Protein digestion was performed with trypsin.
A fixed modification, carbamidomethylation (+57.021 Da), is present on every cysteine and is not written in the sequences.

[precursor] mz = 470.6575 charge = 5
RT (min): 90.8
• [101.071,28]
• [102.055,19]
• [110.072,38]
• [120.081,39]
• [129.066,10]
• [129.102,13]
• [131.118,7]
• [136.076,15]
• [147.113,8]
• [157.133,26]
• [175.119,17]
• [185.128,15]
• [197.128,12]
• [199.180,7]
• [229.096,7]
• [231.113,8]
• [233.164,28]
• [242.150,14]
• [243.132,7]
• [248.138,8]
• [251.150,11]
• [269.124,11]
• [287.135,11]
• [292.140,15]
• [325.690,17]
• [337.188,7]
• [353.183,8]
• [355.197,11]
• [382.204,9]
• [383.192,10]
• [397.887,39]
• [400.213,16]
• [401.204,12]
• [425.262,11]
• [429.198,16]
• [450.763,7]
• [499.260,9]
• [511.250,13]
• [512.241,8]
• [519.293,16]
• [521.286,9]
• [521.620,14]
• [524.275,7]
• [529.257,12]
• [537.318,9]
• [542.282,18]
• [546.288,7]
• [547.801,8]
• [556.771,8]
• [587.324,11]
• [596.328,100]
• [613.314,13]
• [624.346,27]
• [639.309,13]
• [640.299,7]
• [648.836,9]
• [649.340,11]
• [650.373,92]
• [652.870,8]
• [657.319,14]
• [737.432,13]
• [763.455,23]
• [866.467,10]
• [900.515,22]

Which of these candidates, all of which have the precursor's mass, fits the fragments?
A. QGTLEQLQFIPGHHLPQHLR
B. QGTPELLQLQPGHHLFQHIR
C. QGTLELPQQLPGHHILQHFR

Option: A; peptide: QGTLEQLQFIPGHHLPQHLR.

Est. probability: 99%
Explained peaks: y1+ 175.119, y3+ 425.262, y5+ 650.373, y5++ 325.690, y6+ 763.455, y7+ 900.515, y7++ 450.763, y8++ 519.293, y9++ 547.801, y10++ 596.328, y10+++ 397.887, y11++ 652.870, b3+ 287.135, b5+ 529.257, b6+ 657.319, b3-H2O+ 269.124, b4-H2O+ 382.204, b4-NH3+ 383.192, b5-H2O+ 511.250, b6-H2O+ 639.309, b6-NH3+ 640.299, a1+ 101.071, internal QL 242.150, internal LE 243.132, internal HL 251.150, internal PGH 292.140, internal GTLE 401.204, internal PGHH 429.198, internal PGHHL 542.282, imm(E) 102.055, imm(H) 110.072, imm(F) 120.081